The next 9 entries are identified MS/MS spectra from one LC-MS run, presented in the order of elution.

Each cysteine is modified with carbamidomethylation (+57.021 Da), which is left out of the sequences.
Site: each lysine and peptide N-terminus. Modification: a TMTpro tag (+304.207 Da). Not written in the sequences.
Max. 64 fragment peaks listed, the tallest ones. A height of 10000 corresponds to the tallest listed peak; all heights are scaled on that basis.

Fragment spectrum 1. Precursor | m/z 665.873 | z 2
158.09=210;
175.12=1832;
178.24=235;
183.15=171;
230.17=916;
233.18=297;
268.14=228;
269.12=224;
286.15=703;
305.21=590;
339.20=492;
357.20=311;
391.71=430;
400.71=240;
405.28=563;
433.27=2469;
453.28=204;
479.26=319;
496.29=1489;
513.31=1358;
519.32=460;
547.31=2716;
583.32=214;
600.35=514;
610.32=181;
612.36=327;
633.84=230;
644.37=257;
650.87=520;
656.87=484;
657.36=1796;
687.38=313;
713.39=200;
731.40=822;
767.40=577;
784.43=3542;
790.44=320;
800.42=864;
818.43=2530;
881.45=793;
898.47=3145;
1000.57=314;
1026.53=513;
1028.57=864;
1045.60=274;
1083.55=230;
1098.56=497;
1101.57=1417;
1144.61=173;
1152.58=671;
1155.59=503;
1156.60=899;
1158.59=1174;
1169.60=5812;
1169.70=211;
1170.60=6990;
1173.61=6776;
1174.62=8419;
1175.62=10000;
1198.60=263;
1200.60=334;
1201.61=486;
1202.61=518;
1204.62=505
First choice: QNPSSPLQR
Reliability: 99%
Modifications: only the fixed ones
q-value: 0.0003
Annotation:
175.12 y1
513.31 y4
600.35 y5
687.38 y6
784.43 y7
898.47 y8
433.27 b1
547.31 b2
644.37 b3
731.40 b4
818.43 b5
1028.57 b7
158.09 y1-NH3
286.15 y2-NH3
496.29 y4-NH3
583.32 y5-NH3
767.40 y7-NH3
881.45 y8-NH3
713.39 b4-H2O
800.42 b5-H2O
405.28 a1
519.32 a2
790.44 a5
1000.57 a7
656.87 precursor-H2O²⁺
657.36 precursor-NH3²⁺
339.20 int(PLQ)
610.32 int(PSSPLQ)
305.21 tag ion

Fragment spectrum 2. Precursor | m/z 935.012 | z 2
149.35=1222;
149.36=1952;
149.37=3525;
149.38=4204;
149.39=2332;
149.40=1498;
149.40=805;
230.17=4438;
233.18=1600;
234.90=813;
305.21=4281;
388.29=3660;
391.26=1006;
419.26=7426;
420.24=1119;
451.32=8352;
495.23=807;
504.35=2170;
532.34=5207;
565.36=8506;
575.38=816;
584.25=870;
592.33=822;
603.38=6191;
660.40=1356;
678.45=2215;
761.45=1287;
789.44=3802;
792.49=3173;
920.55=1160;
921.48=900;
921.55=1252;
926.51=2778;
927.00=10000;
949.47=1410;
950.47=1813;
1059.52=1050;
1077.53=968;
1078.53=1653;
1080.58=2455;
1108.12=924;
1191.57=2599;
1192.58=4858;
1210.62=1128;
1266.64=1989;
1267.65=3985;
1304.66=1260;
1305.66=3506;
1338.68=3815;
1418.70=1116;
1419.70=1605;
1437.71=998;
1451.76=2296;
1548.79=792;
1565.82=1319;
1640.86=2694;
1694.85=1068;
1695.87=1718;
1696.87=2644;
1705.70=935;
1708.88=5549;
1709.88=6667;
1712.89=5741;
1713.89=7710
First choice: NLAGECQNINK
Reliability: 99%
Modifications: only the fixed ones
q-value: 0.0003
Annotation:
451.32 y1
565.36 y2
678.45 y3
792.49 y4
920.55 y5
1080.58 y6
1266.64 y8
419.26 b1
532.34 b2
603.38 b3
660.40 b4
789.44 b5
949.47 b6
1077.53 b7
1191.57 b8
1304.66 b9
1418.70 b10
1059.52 b7-H2O
391.26 a1
504.35 a2
575.38 a3
761.45 a5
921.48 a6
305.21 tag ion
921.55 y5 13C
1419.70 b10 13C

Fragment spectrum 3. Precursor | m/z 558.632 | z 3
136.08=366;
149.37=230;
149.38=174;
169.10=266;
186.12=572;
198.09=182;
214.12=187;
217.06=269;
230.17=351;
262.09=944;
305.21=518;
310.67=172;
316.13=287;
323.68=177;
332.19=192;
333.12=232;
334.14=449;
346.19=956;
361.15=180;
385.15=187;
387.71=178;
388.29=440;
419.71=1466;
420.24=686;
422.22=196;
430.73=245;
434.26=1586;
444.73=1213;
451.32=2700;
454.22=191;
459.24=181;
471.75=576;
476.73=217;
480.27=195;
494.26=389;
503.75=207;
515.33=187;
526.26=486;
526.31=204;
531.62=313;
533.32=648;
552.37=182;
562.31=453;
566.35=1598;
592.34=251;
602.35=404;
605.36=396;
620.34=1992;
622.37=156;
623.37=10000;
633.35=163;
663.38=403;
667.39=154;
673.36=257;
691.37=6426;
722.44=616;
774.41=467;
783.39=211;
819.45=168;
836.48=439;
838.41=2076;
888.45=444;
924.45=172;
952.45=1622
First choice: EWAM(ox)NVGDK
Reliability: 99%
Modifications: oxidation on M4
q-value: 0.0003
Annotation:
451.32 y1
566.35 y2
623.37 y3
722.44 y4
836.48 y5
434.26 b1
620.34 b2
691.37 b3
838.41 b4
952.45 b5
605.36 y3-H2O
819.45 y5-NH3
673.36 b3-H2O
774.41 b4-CH4SO
888.45 b5-CH4SO
592.34 a2
663.38 a3
924.45 a5
186.12 int(NV-CO)
214.12 int(NV)
262.09 int(M(ox)N)
333.12 int(AM(ox)N)
361.15 int(M(ox)NV)
305.21 tag ion

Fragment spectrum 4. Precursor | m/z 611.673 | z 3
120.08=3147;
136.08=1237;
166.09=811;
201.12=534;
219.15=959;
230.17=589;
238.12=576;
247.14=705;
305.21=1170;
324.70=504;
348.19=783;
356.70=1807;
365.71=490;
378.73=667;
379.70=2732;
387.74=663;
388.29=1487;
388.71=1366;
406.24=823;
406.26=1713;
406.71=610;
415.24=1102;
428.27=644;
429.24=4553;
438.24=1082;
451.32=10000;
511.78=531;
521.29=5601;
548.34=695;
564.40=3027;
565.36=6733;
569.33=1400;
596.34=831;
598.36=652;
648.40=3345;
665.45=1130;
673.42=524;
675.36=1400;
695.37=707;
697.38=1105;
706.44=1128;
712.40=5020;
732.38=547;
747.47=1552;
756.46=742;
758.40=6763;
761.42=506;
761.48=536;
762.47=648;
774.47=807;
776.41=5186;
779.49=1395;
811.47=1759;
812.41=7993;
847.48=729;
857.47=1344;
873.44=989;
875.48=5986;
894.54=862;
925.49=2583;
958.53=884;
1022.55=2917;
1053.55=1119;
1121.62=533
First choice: TDPGTVFVM(ox)NK
Reliability: 99%
Modifications: oxidation on M9
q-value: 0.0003
Annotation:
451.32 y1
565.36 y2
712.40 y3
356.70 y3²⁺
811.47 y4
406.24 y4²⁺
958.53 y5
438.24 y9³⁺
406.26 b1
521.29 b2
675.36 b4
776.41 b5
875.48 b6
1022.55 b7
1121.62 b8
548.34 y2-NH3
648.40 y3-CH4SO
695.37 y3-NH3
324.70 y3-CH4SO²⁺
348.19 y3-NH3²⁺
747.47 y4-CH4SO
894.54 y5-CH4SO
758.40 b5-H2O
857.47 b6-H2O
847.48 a6
201.12 int(TV)
219.15 int(VF-CO)
247.14 int(VF)
120.08 immonium F
305.21 tag ion

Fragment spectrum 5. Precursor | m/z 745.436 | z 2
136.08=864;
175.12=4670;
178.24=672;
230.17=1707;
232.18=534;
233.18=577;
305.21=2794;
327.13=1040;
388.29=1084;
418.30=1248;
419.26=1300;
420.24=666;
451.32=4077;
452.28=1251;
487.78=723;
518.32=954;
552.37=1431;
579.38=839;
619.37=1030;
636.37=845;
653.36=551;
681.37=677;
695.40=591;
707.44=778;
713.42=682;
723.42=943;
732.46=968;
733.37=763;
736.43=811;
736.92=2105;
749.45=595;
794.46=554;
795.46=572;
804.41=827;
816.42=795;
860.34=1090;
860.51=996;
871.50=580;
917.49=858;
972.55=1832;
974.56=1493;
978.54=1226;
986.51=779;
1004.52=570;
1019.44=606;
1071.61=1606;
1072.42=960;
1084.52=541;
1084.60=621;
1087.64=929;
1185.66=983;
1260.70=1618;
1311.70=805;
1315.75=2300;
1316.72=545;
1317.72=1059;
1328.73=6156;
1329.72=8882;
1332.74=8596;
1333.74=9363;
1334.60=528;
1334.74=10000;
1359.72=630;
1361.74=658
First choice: NVTLQNIIDR
Reliability: 99%
Modifications: only the fixed ones
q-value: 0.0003
Annotation:
175.12 y1
871.50 y7
972.55 y8
1071.61 y9
419.26 b1
518.32 b2
619.37 b3
732.46 b4
860.51 b5
974.56 b6
1087.64 b7
1315.75 b9
736.43 precursor-H2O²⁺
736.92 precursor-NH3²⁺
305.21 tag ion

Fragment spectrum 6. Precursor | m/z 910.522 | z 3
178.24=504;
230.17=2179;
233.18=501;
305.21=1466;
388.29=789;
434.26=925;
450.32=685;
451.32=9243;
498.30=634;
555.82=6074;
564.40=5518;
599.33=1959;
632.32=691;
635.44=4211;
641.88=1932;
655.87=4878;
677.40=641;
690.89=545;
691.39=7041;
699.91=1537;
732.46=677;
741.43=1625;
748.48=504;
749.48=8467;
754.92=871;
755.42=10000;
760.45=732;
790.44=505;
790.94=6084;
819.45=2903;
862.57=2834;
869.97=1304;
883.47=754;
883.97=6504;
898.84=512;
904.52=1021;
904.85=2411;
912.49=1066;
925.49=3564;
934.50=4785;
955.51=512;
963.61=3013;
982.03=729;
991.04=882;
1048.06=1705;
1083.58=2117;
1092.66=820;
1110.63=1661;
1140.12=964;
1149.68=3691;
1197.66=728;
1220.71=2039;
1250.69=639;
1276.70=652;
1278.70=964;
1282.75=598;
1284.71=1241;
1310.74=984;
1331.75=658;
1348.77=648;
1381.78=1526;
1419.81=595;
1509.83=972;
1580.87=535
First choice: EKEDSLAQAGETINALK
Reliability: 99%
Modifications: only the fixed ones
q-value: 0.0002
Annotation:
451.32 y1
564.40 y2
635.44 y3
749.48 y4
862.57 y5
963.61 y6
1092.66 y7
1149.68 y8
1220.71 y9
1348.77 y10
1419.81 y11
434.26 b1
498.30 b3²⁺
1110.63 b4
555.82 b4²⁺
1197.66 b5
599.33 b5²⁺
1310.74 b6
655.87 b6²⁺
1381.78 b7
691.39 b7²⁺
1509.83 b8
755.42 b8²⁺
1580.87 b9
790.94 b9²⁺
819.45 b10²⁺
883.97 b11²⁺
934.50 b12²⁺
991.04 b13²⁺
1048.06 b14²⁺
1083.58 b15²⁺
1140.12 b16²⁺
732.46 y4-NH3
1331.75 y10-NH3
925.49 b12-H2O²⁺
982.03 b13-H2O²⁺
1282.75 a6
904.52 precursor-H2O³⁺
904.85 precursor-NH3³⁺
305.21 tag ion

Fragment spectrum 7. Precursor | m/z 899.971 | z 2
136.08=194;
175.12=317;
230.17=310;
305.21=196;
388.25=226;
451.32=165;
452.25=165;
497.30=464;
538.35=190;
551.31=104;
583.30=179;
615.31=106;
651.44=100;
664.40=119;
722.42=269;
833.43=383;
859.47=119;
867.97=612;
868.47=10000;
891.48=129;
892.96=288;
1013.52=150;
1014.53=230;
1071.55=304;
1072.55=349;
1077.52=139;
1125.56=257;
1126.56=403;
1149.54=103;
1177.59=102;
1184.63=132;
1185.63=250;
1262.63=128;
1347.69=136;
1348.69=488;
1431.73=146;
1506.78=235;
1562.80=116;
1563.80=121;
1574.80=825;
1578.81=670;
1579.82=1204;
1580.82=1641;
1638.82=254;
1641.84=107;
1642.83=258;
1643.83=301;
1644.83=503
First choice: M(ox)YLGYEYVTAIR
Reliability: 90%
Modifications: oxidation on M1
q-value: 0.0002
Annotation:
175.12 y1
722.42 y6
1014.53 y8
1071.55 y9
1184.63 y10
1347.69 y11
452.25 b1
615.31 b2
1077.52 b6
551.31 b2-CH4SO
664.40 b3-CH4SO
1013.52 b6-CH4SO
867.97 precursor-CH4SO²⁺
136.08 immonium Y
305.21 tag ion
1072.55 y9 13C

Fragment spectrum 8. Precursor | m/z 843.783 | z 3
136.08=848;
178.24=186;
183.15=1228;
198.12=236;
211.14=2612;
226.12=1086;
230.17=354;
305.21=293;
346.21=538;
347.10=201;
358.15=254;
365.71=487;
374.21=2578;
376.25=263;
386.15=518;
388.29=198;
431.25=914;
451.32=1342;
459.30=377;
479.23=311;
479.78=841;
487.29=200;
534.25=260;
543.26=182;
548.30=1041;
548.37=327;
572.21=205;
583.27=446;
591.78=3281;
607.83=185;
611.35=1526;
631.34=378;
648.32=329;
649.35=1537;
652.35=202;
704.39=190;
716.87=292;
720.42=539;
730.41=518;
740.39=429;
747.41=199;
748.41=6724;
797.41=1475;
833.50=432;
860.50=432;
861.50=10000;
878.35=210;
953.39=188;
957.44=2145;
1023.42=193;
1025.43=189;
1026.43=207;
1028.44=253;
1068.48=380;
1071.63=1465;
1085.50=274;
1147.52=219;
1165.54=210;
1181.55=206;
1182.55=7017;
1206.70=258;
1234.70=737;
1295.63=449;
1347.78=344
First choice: AGDTVIPLYIPQCGECK
Reliability: 99%
Modifications: only the fixed ones
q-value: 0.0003
Annotation:
451.32 y1
611.35 y2
740.39 y3
797.41 y4
957.44 y5
479.23 y5²⁺
1085.50 y6
543.26 y6²⁺
1182.55 y7
591.78 y7²⁺
1295.63 y8
648.32 y8²⁺
376.25 b1
548.30 b3
649.35 b4
748.41 b5
861.50 b6
1071.63 b8
1234.70 b9
1347.78 b10
1068.48 y6-NH3
534.25 y6-H2O²⁺
1165.54 y7-NH3
583.27 y7-NH3²⁺
631.34 b4-H2O
730.41 b5-H2O
720.42 a5
833.50 a6
1206.70 a9
183.15 int(IP-CO)
198.12 int(PQ-CO)
211.14 int(IP)
226.12 int(PQ)
347.10 int(CGE)
374.21 int(PLY)
386.15 int(PQC)
487.29 int(IPLY)
572.21 int(PQCGE)
136.08 immonium Y
305.21 tag ion

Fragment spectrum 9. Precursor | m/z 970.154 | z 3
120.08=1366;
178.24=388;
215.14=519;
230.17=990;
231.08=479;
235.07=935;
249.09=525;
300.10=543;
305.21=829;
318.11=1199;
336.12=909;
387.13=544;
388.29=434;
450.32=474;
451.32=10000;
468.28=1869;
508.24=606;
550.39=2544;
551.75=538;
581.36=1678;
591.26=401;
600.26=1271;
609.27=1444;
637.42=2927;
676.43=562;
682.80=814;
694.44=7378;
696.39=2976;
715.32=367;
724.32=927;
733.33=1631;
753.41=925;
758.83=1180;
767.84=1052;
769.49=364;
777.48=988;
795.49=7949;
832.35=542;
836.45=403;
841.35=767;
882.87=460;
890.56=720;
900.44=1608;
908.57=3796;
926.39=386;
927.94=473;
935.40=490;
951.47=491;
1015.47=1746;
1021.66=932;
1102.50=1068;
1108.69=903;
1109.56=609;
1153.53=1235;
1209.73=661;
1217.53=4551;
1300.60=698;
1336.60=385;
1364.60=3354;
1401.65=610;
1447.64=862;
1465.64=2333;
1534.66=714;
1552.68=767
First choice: YLDGM(ox)DSDFTSM(ox)TSLLTGSVK
Reliability: 99%
Modifications: oxidation on M5 and oxidation on M12
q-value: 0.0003
Annotation:
451.32 y1
550.39 y2
637.42 y3
694.44 y4
795.49 y5
908.57 y6
1021.66 y7
1108.69 y8
1209.73 y9
468.28 b1
581.36 b2
696.39 b3
753.41 b4
900.44 b5
1015.47 b6
1102.50 b7
1217.53 b8
1364.60 b9
1465.64 b10
1552.68 b11
676.43 y4-H2O
777.48 y5-H2O
890.56 y6-H2O
836.45 b5-CH4SO
951.47 b6-CH4SO
1153.53 b8-CH4SO
1300.60 b9-CH4SO
1401.65 b10-CH4SO
1447.64 b10-H2O
1534.66 b11-H2O
1336.60 a9
215.14 int(LT)
231.08 int(M(ox)T-H2O)
235.07 int(SM(ox))
249.09 int(M(ox)T)
318.11 int(TSM(ox)-H2O)
336.12 int(TSM(ox))
120.08 immonium F
305.21 tag ion

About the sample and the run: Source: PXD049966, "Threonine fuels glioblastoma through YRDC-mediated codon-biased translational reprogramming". The sample was obtained from Homo sapiens. The study asks how threonine and the tRNA t6A-modifying enzyme YRDC support elevated translation in glioblastoma stem cells. Proteomes of patient-derived glioblastoma stem cells grown in control or threonine-altered medium were compared using multiplexed TMTpro labelling. Sample conditions: strain: GSC456; material: glioblastoma stem cells; health: glioblastoma; fraction: 04. The peptides result from digestion with trypsin. Fragmentation was carried out by HCD, with Orbitrap Fusion Lumos as the instrument.